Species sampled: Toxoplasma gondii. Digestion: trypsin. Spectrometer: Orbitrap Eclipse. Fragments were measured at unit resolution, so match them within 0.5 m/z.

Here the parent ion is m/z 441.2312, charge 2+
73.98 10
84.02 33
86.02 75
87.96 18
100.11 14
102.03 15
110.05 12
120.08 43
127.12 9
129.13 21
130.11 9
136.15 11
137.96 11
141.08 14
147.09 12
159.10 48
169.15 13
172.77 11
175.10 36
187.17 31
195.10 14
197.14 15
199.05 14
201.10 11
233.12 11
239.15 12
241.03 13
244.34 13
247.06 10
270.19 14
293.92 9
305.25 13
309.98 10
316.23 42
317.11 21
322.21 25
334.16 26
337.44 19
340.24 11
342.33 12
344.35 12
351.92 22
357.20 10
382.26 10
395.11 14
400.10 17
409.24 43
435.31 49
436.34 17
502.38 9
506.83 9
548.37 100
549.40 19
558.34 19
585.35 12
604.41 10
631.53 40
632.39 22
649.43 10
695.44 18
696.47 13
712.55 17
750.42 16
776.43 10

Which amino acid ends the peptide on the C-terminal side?
Arginine (R).

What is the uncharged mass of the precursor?
The m/z less the proton mass (1.00728), all multiplied by 2, is 880.448 Da.

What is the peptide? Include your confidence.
{"DAM(+15.99)LLFR": "98%"}

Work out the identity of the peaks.
175.10  y1
322.21  y2
435.31  y3
548.37  y4
695.44  y5
187.17  b2
334.16  b3
169.15  b2-H2O
159.10  a2
86.02  Imm-L/I
120.08  Imm-F
436.34  y3 isotope
549.40  y4 isotope